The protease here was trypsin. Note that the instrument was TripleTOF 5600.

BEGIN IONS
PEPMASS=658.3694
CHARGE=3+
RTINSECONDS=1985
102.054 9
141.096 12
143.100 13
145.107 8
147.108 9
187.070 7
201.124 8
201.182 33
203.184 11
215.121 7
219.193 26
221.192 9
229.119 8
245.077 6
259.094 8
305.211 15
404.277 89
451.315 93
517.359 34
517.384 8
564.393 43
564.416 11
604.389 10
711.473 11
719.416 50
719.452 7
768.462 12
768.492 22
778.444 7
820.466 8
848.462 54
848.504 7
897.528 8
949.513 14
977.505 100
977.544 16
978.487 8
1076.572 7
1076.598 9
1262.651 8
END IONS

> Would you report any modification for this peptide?
Yes, the peptide carries an iTRAQ 8-plex tag on the N-terminus and an iTRAQ 8-plex tag on K12.

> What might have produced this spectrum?
[+304.2054]-VLSDEEVEGFIK[+304.2054]
Probability: 99%

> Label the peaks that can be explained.
mz,ion
977.505,b6
451.315,y1
404.277,b1
848.462,b5
719.416,b4
564.393,y2
517.359,b2
768.492,y4
305.211,intact tag
949.513,a6
711.473,y3
604.389,b3
102.054,immonium E
229.119,internal-EV
1262.651,b9
897.528,y5
820.466,a5
187.070,internal-EG
1076.572,b7
245.077,internal-DE

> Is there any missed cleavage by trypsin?
No missed cleavages.

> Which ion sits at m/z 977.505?
The peak at m/z 977.505 is b6: the first 6 residues (VLSDEE), charge 1+.

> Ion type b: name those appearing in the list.
b1, b2, b3, b4, b5, b6, b7 and b9.